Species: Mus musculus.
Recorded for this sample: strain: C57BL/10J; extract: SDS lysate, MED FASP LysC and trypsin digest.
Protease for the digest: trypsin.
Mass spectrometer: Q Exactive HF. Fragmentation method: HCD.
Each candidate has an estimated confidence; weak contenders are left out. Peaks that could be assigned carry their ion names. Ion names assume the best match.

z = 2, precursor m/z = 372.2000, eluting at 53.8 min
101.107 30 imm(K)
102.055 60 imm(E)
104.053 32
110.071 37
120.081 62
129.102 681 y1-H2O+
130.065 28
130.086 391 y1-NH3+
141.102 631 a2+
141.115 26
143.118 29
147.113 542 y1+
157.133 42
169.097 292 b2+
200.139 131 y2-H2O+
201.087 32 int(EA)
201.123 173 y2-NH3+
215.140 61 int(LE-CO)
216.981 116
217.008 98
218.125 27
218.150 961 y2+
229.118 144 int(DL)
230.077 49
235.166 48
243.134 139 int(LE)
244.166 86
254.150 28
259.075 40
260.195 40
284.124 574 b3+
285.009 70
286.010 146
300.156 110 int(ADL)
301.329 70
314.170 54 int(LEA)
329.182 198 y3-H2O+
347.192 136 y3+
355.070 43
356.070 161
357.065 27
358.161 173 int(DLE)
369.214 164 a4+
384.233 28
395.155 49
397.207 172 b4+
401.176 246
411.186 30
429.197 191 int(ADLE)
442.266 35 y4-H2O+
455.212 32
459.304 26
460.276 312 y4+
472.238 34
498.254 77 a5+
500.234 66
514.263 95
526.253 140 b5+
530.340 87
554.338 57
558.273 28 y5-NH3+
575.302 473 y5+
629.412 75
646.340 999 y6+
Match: PADLEAK (99%)
Mods: none
Precursor mass error: -0.9 ppm
Explained intensity: 79%
Bonds covered: 6 of 6
Protein's organism: Mus musculus
Observed mass: 742.385 Da
Order not fixed by the main ion series: none